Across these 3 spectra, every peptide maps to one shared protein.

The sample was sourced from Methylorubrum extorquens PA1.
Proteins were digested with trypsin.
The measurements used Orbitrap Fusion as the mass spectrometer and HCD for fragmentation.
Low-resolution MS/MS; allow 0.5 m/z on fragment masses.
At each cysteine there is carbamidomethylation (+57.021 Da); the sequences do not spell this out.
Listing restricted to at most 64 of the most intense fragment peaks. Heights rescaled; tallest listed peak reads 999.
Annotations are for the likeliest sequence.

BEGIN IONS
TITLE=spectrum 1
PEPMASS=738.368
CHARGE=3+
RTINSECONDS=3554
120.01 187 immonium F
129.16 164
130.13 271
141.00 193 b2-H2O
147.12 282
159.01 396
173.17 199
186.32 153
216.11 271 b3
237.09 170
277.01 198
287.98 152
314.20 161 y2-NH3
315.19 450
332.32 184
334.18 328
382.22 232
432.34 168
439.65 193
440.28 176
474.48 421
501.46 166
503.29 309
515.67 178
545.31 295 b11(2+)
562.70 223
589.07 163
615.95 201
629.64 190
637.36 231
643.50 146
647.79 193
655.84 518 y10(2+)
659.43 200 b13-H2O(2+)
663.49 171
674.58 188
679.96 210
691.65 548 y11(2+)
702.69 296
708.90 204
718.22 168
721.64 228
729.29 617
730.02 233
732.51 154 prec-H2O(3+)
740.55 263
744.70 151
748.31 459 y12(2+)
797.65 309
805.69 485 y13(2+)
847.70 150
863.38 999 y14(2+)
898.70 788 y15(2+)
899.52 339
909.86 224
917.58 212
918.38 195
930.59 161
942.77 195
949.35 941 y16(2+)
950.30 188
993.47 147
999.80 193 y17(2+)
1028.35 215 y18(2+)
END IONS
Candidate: ASGTTADDLAWFVPHQANRR
P(correct): 0.99

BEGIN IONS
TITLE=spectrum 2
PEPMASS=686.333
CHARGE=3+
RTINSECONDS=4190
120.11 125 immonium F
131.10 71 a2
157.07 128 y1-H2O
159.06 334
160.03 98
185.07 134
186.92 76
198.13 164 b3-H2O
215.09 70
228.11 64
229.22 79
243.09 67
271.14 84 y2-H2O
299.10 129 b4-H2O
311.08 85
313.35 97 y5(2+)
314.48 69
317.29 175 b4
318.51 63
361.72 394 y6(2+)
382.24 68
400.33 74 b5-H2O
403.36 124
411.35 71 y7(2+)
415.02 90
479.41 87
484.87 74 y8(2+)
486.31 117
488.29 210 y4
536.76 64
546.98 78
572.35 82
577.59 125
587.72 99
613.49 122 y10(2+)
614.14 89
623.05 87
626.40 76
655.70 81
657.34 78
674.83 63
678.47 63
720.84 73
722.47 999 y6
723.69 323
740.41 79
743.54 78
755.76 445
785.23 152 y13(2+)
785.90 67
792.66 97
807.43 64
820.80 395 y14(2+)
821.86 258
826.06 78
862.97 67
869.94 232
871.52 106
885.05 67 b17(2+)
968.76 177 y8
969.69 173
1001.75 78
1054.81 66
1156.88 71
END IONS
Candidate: ASGTTADDLAWFVPHQANR
P(correct): 0.99

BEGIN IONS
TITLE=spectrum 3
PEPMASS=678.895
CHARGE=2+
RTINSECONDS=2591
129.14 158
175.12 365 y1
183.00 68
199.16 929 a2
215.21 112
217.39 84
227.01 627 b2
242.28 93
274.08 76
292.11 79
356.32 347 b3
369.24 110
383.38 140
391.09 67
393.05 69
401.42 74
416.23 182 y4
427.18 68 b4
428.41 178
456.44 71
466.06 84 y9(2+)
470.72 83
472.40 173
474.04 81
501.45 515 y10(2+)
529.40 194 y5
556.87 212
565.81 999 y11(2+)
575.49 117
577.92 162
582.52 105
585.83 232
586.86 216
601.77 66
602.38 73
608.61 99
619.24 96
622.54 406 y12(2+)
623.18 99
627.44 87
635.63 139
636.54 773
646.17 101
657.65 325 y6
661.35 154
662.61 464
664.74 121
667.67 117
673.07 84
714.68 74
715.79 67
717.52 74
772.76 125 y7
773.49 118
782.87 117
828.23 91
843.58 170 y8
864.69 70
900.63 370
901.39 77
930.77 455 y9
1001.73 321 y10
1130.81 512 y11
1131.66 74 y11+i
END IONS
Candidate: IIEASADKLGIAR
P(correct): 0.99

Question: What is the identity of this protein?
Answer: Beta-ketoacyl-[acyl-carrier-protein] synthase III (fabH, A0A1S1P7V4).

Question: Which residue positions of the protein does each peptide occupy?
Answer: ASGTTADDLAWFVPHQANR (239-257), ASGTTADDLAWFVPHQANRR (239-258), IIEASADKLGIAR (259-271).

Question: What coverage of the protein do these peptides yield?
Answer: 10%, that is 33 of 326 residues.